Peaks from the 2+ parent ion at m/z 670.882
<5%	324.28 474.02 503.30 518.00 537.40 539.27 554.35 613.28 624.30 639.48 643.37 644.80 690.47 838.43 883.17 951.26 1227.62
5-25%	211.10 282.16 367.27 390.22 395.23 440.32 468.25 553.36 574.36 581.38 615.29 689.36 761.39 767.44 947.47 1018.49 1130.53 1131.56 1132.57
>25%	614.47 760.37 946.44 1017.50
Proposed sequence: IPLAWADALTAAK
Posterior probability: 99%
Close rivals: none found
Mods: none; Monoisotopic mass: 1339.7500 Da; Matched intensity: 84%; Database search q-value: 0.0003; From protein: Pre-mRNA-splicing factor Syf1-like N-terminal HAT-repeats domain-containing protein (TCDM_02917, V5B545); Taxon: Trypanosoma cruzi
Assignments: y12(2+) 614.47, y9 946.44, y8 760.37, y10 1017.50, y9+i 947.47, y10+i 1018.49, y8+i 761.39, y11 1130.53, y7 689.36, y11+i 1131.56, y6 574.36, b4 395.23, b5 581.38, a5 553.36, a4 367.27, b2 211.10, b7 767.44, y4 390.22, y7+i 690.47, y12 1227.62, y5 503.30, b3 324.28, a6 624.30, b8 838.43

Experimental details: The material is from Trypanosoma cruzi Dm28c. The sample: strain: Dm28c; treatment: pull-down bait TcSub2. The proteins underwent trypsin digestion. The experiment used LTQ Orbitrap XL ETD as its mass spectrometer. Fragment tolerance: 0.5 m/z.